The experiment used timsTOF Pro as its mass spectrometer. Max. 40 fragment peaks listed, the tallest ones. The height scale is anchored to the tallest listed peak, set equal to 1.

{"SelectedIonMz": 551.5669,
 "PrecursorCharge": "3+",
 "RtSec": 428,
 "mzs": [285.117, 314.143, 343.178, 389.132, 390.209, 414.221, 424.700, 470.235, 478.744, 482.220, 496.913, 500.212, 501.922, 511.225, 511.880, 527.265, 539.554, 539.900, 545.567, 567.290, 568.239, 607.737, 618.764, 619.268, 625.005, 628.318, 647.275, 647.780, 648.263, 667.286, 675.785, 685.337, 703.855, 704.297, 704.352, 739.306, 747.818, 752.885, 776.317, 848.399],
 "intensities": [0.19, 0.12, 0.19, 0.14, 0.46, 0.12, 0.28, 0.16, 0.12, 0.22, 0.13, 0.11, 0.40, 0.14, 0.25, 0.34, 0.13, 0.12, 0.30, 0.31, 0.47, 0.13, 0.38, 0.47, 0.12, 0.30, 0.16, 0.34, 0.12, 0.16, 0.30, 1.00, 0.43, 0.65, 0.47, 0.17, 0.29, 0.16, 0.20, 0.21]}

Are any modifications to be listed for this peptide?
None.

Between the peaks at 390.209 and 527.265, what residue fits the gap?
The gap amounts to 137.056; the matching residue is histidine (H) at residue mass 137.059.

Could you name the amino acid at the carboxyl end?
Arginine [R].

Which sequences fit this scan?
TGSGGGTGDDYGTHNTR (near certain)

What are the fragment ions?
{"390.209": "y3", "527.265": "y4", "628.318": "y5", "685.337": "y6", "343.178": "y6++", "848.399": "y7", "424.700": "y7++", "482.220": "y8++", "568.239": "y10++", "618.764": "y11++", "647.275": "y12++", "675.785": "y13++", "704.297": "y14++", "747.818": "y15++", "776.317": "y16++", "739.306": "y15-NH3++", "285.117": "b4-H2O", "500.212": "b7-H2O", "545.567": "parent-H2O+++", "389.132": "internal TGDD", "619.268": "y11++ 13C"}

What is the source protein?
Dehydrin DHN3 (DHN, A0A1S2Z0P8, Cicer arietinum), residues 76 to 92.

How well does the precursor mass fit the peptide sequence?
The m/z should be 551.5680 in theory, so the error is -2.0 ppm.

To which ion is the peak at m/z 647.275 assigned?
The signal at m/z 647.275 corresponds to y12++, namely the last 12 residues (GTGDDYGTHNTR), charge 2+.

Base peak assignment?
m/z 685.337 is due to y6, that is, the last 6 residues (GTHNTR), charge 1+.